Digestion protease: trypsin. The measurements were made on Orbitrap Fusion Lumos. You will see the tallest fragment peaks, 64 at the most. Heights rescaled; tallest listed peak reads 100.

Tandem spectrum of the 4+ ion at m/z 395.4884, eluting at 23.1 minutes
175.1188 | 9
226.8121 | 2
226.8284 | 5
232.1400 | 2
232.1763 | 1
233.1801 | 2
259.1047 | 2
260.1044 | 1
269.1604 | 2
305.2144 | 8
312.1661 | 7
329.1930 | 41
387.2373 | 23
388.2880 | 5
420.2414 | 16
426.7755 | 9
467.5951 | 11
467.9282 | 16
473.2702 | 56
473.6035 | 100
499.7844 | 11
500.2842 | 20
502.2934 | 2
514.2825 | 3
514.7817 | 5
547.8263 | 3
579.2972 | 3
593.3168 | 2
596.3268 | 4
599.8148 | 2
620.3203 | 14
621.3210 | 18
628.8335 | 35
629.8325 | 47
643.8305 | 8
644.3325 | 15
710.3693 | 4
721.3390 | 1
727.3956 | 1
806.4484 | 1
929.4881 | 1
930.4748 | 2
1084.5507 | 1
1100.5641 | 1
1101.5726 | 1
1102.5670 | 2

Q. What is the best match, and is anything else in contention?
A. (+304.21)-DK(+304.21)NQRPGR
P(correct): 99%
Other possibilities: none in contention

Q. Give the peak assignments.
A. 175.1188 -> y1 | 232.1400 -> y2 | 329.1930 -> y3 | 727.3956 -> y6 | 387.2373 -> y7+++ | 420.2414 -> b1 | 426.7755 -> b2++ | 547.8263 -> b4++ | 312.1661 -> y3-NH3 | 596.3268 -> y5-NH3 | 710.3693 -> y6-NH3 | 305.2144 -> intact tag